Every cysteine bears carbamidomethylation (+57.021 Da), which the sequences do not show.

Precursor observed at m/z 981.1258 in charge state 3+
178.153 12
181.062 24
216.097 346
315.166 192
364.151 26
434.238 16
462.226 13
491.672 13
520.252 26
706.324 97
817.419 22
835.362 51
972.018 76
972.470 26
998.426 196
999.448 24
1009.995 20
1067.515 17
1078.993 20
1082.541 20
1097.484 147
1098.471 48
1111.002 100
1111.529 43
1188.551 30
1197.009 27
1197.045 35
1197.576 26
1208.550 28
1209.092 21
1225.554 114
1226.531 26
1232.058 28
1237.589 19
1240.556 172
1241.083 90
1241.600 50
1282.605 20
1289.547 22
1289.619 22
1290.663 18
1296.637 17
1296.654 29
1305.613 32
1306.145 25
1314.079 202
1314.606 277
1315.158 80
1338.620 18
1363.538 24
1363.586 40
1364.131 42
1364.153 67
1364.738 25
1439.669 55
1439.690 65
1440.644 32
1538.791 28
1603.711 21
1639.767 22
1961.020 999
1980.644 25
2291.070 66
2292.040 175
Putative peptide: SQVFSTASDNQHTVTIQVYEGERPM[Oxidation]T
Confidence: fairly high, 95%
Other contenders: none found
Modifications: oxidation on M25
Monoisotopic mass: 2940.3560 Da
Error: -0.1 ppm
Precursor neutral mass: 2940.356 Da
Cleavage: one end was not made by the enzyme
Order not shown by the fragments: S1-Q2, N10-H12, T13-V14, G21-E22, P24-T26
Assigned peaks: 216.097 [b2], 315.166 [b3], 364.151 [y3], 434.238 [a4], 462.226 [b4], 520.252 [y4], 706.324 [y6], 835.362 [y7], 972.470 [b18^2], 998.426 [y8], 1009.995 [y17^2], 1067.515 [y18^2], 1097.484 [y9], 1111.002 [y19^2], 1188.551 [y21-NH3^2], 1197.045 [y21^2], 1225.554 [y10], 1232.058 [y22-NH3^2], 1240.556 [y22^2], 1289.619 [b23^2], 1305.613 [y23-NH3^2], 1314.079 [y23^2], 1338.620 [y11], 1439.690 [y12], 1603.711 [b15], 1639.767 [y14], 2292.040 [y20]

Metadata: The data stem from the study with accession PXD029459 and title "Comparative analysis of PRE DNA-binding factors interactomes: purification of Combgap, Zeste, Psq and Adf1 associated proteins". Sampled organism(s): Drosophila melanogaster. Sample details: strain: S2 cells; material: nuclear extract; extract: immunoprecipitation eluate. Digestion was done with trypsin. Measurements were performed with Orbitrap Fusion Lumos as the instrument.